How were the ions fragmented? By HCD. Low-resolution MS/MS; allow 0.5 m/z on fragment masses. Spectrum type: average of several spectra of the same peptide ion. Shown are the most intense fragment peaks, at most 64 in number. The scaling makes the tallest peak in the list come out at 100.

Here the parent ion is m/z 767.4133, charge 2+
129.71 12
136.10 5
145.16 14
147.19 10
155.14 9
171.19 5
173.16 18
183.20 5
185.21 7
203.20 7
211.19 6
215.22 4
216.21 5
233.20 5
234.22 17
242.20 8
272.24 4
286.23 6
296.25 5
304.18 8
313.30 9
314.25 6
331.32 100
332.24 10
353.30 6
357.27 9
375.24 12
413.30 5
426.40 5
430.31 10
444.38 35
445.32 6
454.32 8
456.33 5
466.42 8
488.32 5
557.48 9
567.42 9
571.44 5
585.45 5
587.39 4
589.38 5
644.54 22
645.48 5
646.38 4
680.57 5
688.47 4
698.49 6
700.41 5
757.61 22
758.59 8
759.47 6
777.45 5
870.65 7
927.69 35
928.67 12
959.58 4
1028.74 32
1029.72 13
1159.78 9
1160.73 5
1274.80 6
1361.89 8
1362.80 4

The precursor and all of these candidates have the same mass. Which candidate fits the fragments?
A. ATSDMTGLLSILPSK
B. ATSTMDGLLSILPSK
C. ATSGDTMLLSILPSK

ATSDMTGLLSILPSK, labeled A.

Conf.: 0.99
Peak labels: a2+ (145.16), y1+ (147.19), b2-H2O+ (155.14), b2+ (173.16), y2-H2O+ (216.21), y2+ (234.22), b3-H2O+ (242.20), y3-H2O+ (313.30), y3+ (331.32), b4-H2O+ (357.27), b4+ (375.24), y4-H2O+ (426.40), y4+ (444.38), y4+ isotope (445.32), b5-H2O+ (488.32), y5+ (557.48), y11-H2O++ (571.44), b6-H2O+ (589.38), y6+ (644.54), y6+ isotope (645.48), y7+ (757.61), b8+ (777.45), y8+ (870.65), y9+ (927.69), y9+ isotope (928.67), b10-H2O+ (959.58), y10+ (1028.74), y10+ isotope (1029.72), y11+ (1159.78), y11+ isotope (1160.73), y12+ (1274.80), y13+ (1361.89), y13+ isotope (1362.80)